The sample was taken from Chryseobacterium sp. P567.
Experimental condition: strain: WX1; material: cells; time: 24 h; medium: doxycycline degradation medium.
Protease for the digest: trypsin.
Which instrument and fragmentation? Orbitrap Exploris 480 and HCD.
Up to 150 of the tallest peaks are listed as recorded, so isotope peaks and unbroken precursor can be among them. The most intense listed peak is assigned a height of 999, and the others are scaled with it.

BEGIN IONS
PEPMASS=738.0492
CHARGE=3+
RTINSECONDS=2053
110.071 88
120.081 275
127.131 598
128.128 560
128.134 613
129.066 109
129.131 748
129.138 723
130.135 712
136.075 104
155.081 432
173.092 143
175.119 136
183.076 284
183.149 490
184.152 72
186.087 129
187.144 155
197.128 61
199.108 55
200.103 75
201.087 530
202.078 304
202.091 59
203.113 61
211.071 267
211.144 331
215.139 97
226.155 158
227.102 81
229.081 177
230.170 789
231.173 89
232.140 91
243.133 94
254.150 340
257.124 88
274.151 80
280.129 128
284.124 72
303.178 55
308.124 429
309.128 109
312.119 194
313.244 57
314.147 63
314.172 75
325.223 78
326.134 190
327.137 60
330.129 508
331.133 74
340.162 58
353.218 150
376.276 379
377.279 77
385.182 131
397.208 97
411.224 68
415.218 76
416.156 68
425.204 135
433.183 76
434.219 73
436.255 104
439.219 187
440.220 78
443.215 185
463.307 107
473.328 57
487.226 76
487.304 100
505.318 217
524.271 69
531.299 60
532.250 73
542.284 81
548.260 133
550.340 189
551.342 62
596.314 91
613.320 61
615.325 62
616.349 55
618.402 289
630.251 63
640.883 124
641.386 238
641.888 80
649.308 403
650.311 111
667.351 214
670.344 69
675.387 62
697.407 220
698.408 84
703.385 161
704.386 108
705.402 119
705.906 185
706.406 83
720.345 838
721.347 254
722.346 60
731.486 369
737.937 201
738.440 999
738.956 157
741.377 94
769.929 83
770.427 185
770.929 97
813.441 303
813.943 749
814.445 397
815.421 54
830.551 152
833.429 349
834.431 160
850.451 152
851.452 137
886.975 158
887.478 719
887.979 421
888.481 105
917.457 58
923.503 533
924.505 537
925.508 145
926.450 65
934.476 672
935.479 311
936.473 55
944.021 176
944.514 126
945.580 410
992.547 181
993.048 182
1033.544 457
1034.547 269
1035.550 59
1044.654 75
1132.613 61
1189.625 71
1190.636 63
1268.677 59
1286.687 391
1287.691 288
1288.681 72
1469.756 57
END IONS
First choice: EAEIVAGAGQPGVVTIATNMAGR, 99%
Modifications: none
Elemental formula: C93H158N28O32S
Theoretical neutral mass: 2211.1318 Da
Error: -2.7 ppm
Bonds covered: 20 of 22
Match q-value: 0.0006
Order not fixed by the main ion series: E1-A2, G9-Q10
Fragment matches:
tag reporter	127.131
tag reporter	128.128
tag reporter	128.134
tag reporter	129.131
tag reporter	129.138
tag reporter	130.135
a(2)	173.092
y(1)	175.119
b(2)-H2O	183.076
internal GAG	186.087
internal AGA	200.103
b(2)	201.087
b(2) M+1	202.091
y(2)	232.140
internal PGV	254.150
internal AGQ	257.124
y(3)	303.178
b(3)-H2O	312.119
internal GAGQ	314.147
internal AEI	314.172
b(3)	330.129
b(3) M+1	331.133
internal GQPG	340.162
internal PGVV	353.218
a(4)	415.218
b(4)-H2O	425.204
y(4)	434.219
b(4)	443.215
b(5)-H2O	524.271
b(5)	542.284
y(5)	548.260
b(6)	613.320
y(6)	649.308
y(6) M+1	650.311
b(7)	670.344
y(7)	720.345
y(7) M+1	721.347
y(7) M+2	722.346
b(8)	741.377
y(8)-H2O	815.421
y(8)	833.429
y(8) M+1	834.431
y(9)-NH3	917.457
b(10)	926.450
y(9)	934.476
y(9) M+1	935.479
y(10)	1033.544
y(10) M+1	1034.547
y(10) M+2	1035.550
y(11)	1132.613
y(12)	1189.625
y(12) M+1	1190.636
y(13)-H2O	1268.677
y(13)	1286.687
y(13) M+1	1287.691